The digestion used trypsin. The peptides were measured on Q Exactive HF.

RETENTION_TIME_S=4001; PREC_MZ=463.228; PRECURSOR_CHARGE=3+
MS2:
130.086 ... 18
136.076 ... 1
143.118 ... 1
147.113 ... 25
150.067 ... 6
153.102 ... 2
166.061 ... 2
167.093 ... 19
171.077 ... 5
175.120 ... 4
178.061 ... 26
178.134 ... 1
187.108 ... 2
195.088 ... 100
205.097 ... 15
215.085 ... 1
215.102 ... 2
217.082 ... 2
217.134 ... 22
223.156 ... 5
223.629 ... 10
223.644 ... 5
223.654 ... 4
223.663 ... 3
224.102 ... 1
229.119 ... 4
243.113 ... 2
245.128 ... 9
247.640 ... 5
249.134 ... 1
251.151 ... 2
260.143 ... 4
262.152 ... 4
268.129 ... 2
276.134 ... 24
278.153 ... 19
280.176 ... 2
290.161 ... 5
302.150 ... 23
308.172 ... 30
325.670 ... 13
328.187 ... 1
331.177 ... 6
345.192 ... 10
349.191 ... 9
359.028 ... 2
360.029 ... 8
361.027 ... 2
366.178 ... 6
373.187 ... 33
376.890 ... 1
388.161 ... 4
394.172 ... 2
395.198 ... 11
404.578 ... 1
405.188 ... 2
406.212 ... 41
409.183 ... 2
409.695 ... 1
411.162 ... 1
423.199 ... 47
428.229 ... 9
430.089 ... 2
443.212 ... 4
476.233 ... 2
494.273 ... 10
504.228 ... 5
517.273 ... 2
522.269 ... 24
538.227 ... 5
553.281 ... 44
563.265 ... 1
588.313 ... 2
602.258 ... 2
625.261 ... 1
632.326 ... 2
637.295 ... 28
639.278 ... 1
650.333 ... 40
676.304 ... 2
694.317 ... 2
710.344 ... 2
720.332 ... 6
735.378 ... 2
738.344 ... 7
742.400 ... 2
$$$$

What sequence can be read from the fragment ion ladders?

From precursor m/z 463.228 and charge 3+, the neutral mass comes to 1386.662 Da.

y series from the C-terminal end, starting value H2O + H+ (19.018):
y1 147.113: +128.095 = K
y2 278.153: +131.040 = M
y3 349.191: +71.038 = A
y4 406.212: +57.021 = G
y5 553.281: +147.069 = F
y6 650.333: +97.052 = P
From the final y ion to the full peptide (MH+): 737.34 = a gap (residues unknown)

b ladder, starting at 1.007 for a proton, read from the N-terminus:
b2 195.088: +194.081 = a mass that would fit G + H
b3 308.172: +113.084 = L/I
b4 423.199: +115.027 = D
b5 522.269: +99.070 = V
b6 637.295: +115.026 = D
b7 738.344: +101.049 = T

What the steps support is (194.081 Da)LDVDTPFGAMK; they leave the rest open. L is written for L/I.

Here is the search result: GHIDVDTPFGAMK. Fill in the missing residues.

194.081 = GH (calculated 194.080)
Calculated mass 1386.660 Da; observed 1386.662 Da.

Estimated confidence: 99%
Ion assignments:
147.113	y(1)
278.153	y(2)
349.191	y(3)
406.212	y(4)
553.281	y(5)
650.333	y(6)
325.670	y(6)²⁺
195.088	b(2)
308.172	b(3)
423.199	b(4)
522.269	b(5)
637.295	b(6)
738.344	b(7)
130.086	y(1)-NH3
260.143	y(2)-H2O
331.177	y(3)-H2O
290.161	b(3)-H2O
405.188	b(4)-H2O
720.332	b(7)-H2O
167.093	a(2)
280.176	a(3)
494.273	a(5)
710.344	a(7)
187.108	int. DV-CO
205.097	int. FG
215.102	int. DV
217.082	int. DT
217.134	int. PF-CO
223.156	int. HI-CO
229.119	int. ID
245.128	int. PF
251.151	int. HI
276.134	int. FGA
302.150	int. PFG
328.187	int. IDV
366.178	int. HID
373.187	int. PFGA
443.212	int. IDVD
504.228	int. PFGAM